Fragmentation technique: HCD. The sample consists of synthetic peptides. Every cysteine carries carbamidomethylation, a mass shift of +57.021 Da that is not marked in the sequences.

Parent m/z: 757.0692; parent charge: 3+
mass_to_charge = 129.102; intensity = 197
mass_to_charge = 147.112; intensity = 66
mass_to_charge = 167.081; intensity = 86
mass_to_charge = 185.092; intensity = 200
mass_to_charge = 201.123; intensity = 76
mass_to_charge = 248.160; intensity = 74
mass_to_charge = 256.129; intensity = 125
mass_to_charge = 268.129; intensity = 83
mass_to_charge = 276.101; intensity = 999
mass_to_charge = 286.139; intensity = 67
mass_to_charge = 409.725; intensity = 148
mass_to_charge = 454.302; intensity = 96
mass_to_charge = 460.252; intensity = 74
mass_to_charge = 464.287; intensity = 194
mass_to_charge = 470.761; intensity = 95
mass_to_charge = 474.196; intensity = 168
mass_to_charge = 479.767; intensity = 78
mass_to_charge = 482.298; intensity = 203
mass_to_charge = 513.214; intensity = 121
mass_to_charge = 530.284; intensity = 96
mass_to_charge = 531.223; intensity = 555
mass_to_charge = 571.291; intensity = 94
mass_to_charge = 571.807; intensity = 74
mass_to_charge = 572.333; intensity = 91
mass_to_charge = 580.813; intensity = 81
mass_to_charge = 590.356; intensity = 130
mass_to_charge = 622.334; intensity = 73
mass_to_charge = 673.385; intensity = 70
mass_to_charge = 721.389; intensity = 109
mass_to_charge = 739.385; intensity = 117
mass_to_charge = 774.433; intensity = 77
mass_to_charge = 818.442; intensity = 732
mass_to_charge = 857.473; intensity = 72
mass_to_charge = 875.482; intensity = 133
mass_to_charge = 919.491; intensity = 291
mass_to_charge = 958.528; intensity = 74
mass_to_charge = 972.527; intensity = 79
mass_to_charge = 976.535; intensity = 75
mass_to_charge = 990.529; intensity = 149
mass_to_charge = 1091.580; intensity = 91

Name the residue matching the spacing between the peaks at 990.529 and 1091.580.
Observed 101.051, residue mass 101.048, matched to threonine (T).

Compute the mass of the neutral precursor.
Take the m/z, subtract 1.00728, multiply what remains by 3, and you get 2268.186 Da.

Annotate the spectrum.
147.112: y1 +K; 248.160: y2 +T; 590.356: y5 +TLQ; 721.389: y6 +M; 818.442: y7 +P; 409.725: y7²⁺; 919.491: y8 +T; 460.252: y8²⁺; 990.529: y9 +A; 1091.580: y10 +T; 572.333: b6; 673.385: b7 +T; 774.433: b8 +T; 875.482: b9 +T; 976.535: b10 +T; 129.102: y1-H2O; 972.527: y9-H2O; 739.385: y14-H2O²⁺; 857.473: b9-H2O; 958.528: b10-H2O; 479.767: b10-H2O²⁺; 530.284: b11-H2O²⁺; 580.813: b12-H2O²⁺; 201.123: int. TV; 571.291: int. PMTLQ

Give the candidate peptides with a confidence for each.
1. KTTVAATTTTTTTATPMTLQTK | 0.99

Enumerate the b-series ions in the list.
b6, b7, b8, b9 and b10.

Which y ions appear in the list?
y1, y2, y5, y6, y7, y8, y9 and y10.

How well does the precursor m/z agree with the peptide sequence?
A theoretical m/z of 757.0700 puts the error at -1.1 ppm.